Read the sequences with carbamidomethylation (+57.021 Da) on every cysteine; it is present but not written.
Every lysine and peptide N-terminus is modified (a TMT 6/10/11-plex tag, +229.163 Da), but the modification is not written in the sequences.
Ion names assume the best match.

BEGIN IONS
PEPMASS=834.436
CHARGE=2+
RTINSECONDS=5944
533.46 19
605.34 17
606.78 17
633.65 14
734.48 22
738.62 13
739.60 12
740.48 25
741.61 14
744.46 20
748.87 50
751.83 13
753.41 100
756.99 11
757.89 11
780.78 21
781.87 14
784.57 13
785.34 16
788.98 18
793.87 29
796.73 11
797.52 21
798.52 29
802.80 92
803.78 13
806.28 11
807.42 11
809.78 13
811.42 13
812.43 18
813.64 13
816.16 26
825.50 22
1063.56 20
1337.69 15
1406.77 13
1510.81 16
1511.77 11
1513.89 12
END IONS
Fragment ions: 605.34 y(5); 734.48 b(6) or y(6); 825.50 precursor-H2O²⁺; 1063.56 b(9); 1337.69 y(13); 1406.77 b(12)
Peptide candidates:
1. TSTSGAISELTESR	90%
Molecular formula: C65[13C]4H119N18[15N]O28
Explained intensity: 13%
Backbone bonds with an ion: 3 of 13
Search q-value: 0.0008
Protein match: Cytospin-B (Specc1, Q5SXY1)
Protein positions: 75-88
Taxon: Mus musculus

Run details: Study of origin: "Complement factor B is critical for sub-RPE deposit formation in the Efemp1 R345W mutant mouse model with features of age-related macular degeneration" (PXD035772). Species: Mus musculus. Enzyme used for proteolysis: trypsin. Instrument: Orbitrap Fusion Lumos, CID. Fragments were measured at unit resolution, so match them within 0.5 m/z.